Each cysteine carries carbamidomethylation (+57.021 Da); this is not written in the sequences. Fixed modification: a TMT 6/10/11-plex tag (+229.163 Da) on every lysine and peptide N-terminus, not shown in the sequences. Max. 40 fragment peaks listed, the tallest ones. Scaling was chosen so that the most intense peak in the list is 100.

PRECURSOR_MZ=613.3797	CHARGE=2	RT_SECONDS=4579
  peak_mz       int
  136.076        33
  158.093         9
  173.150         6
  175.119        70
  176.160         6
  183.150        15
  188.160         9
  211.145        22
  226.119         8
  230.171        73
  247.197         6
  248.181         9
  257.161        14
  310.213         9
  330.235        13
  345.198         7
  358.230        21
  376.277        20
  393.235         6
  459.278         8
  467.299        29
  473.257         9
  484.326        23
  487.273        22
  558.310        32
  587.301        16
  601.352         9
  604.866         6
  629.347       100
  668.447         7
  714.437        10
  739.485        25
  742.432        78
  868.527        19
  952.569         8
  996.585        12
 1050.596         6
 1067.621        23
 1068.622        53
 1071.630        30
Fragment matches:
mz,ion
175.119,y(1)
484.326,y(4)
668.447,y(6)
739.485,y(7)
868.527,y(8)
358.230,b(1)
487.273,b(2)
558.310,b(3)
629.347,b(4)
742.432,b(5)
952.569,b(7)
158.093,y(1)-NH3
257.161,y(2)-NH3
467.299,y(4)-NH3
330.235,a(1)
459.278,a(2)
601.352,a(4)
714.437,a(5)
604.866,parent-NH3 2+
183.150,int IP-CO
211.145,int IP
310.213,int PLV
230.171,whole tag
Possible identities:
  QEAAIPLVR, probability 0.99
Elemental formula: C52[13C]4H97N14[15N]O15
Calculated mass: 1224.7393 Da
Intensity explained: 71%
Bonds covered: 7 of 8
Precursor neutral mass: 1224.745 Da

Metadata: Source organism: Mus musculus. Triton X-100 insoluble spinal cord fraction, EasyPep trypsin/Lys-C digestion, TMT labelling, pooled, high-pH reversed-phase fractionation into 8 fractions, 135 min nanoLC gradient, Orbitrap Fusion Lumos, MS2 at 50k resolution. Sample conditions: material: spinal cord, Triton X-100 insoluble fraction; extract: 0.5% Triton X-100 insoluble fraction. Enzyme: trypsin. Measured on Orbitrap Fusion Lumos.